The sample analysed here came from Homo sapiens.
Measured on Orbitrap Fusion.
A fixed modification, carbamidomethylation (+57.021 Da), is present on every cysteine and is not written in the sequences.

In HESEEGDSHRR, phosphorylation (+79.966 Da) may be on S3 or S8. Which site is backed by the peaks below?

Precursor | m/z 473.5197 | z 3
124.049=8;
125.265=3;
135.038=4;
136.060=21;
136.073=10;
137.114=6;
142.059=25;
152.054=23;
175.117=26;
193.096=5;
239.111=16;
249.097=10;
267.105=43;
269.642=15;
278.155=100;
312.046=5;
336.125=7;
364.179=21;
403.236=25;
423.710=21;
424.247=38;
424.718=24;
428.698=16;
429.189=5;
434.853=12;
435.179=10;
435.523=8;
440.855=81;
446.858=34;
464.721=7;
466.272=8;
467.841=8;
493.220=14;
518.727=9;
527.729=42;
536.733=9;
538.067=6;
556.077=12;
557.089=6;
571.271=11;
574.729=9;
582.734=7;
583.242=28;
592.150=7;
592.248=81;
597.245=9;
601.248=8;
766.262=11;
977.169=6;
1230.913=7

S3 fits y4 2+ at 278.155, y6 2+ at 364.179 and y7 2+ at 428.698; the alternative, S8, fails to. The modified residue is S3: HES(+79.97)EEGDSHRR.

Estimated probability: 99%
Assignments:
mz,ion
175.117,y1
239.111,a2
249.097,b2-H2O
267.105,b2
269.642,y4-NH3 2+
278.155,y4 2+
336.125,b3-H3PO4
364.179,y6 2+
428.698,y7 2+
440.855,parent-H3PO4 3+
467.841,parent-NH3 3+
493.220,y8 2+
527.729,y9-H3PO4 2+
592.248,y10-H3PO4 2+